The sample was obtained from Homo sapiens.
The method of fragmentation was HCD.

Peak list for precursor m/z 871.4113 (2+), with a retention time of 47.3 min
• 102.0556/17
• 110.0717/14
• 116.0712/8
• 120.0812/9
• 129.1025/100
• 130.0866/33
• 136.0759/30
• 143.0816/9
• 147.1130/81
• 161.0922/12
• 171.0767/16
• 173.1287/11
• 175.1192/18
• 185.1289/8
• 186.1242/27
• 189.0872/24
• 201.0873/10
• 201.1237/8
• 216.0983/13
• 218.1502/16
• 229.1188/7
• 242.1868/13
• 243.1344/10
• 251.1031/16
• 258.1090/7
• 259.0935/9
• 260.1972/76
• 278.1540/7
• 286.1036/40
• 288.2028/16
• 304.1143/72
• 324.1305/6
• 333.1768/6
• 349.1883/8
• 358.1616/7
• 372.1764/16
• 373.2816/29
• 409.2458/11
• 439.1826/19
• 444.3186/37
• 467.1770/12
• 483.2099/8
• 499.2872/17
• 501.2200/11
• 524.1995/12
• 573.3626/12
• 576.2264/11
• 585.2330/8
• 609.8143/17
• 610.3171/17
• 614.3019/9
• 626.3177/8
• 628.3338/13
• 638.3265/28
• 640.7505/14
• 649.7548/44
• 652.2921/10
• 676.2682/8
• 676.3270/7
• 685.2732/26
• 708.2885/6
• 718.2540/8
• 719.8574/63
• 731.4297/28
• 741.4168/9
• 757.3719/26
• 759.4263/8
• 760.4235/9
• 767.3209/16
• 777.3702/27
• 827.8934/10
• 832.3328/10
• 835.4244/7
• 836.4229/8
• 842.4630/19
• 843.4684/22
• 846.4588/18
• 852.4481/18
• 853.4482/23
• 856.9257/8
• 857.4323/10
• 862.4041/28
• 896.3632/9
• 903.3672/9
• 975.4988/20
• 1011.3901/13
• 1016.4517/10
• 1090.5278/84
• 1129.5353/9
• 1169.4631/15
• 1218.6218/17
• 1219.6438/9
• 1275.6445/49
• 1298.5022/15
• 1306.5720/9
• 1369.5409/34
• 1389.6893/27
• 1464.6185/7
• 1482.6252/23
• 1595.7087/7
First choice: STDYGKDEDSAEALLK (99%)
Calculated monoisotopic mass: 1740.8054 Da; Intensity explained: 71%; Cleavages seen: 14 of 15; From protein: Spectrin alpha chain, non-erythrocytic 1 (SPTAN1, Q13813); Position in protein: 915-930; Observed mass: 1740.808 Da
What each peak is: 147.1130 -> y1 +K; 260.1972 -> y2 +L; 373.2816 -> y3 +L; 444.3186 -> y4 +A; 573.3626 -> y5 +E; 731.4297 -> y7 +SA; 846.4588 -> y8 +D; 975.4988 -> y9 +E; 1090.5278 -> y10 +D; 1218.6218 -> y11 +K; 609.8143 -> y11^2; 1275.6445 -> y12 +G; 638.3265 -> y12^2; 719.8574 -> y13^2 +Y; 777.3702 -> y14^2 +D; 827.8934 -> y15^2 +T; 189.0872 -> b2 +ST; 304.1143 -> b3 +D; 467.1770 -> b4 +Y; 524.1995 -> b5 +G; 652.2921 -> b6 +K; 767.3209 -> b7 +D; 896.3632 -> b8 +E; 1011.3901 -> b9 +D; 1169.4631 -> b11 +SA; 585.2330 -> b11^2; 1298.5022 -> b12 +E; 649.7548 -> b12^2; 1369.5409 -> b13 +A; 685.2732 -> b13^2; 1482.6252 -> b14 +L; 1595.7087 -> b15 +L; 129.1025 -> y1-H2O; 130.0866 -> y1-NH3; 242.1868 -> y2-H2O; 171.0767 -> b2-H2O; 286.1036 -> b3-H2O; 576.2264 -> b11-H2O^2; 640.7505 -> b12-H2O^2; 676.2682 -> b13-H2O^2; 1464.6185 -> b14-H2O; 161.0922 -> a2; 439.1826 -> a4; 862.4041 -> p-H2O^2; 185.1289 -> int(AL); 186.1242 -> int(GK); 201.0873 -> int(AE); 349.1883 -> int(YGK); 102.0556 -> imm(E); 136.0759 -> imm(Y); 610.3171 -> y11^2+i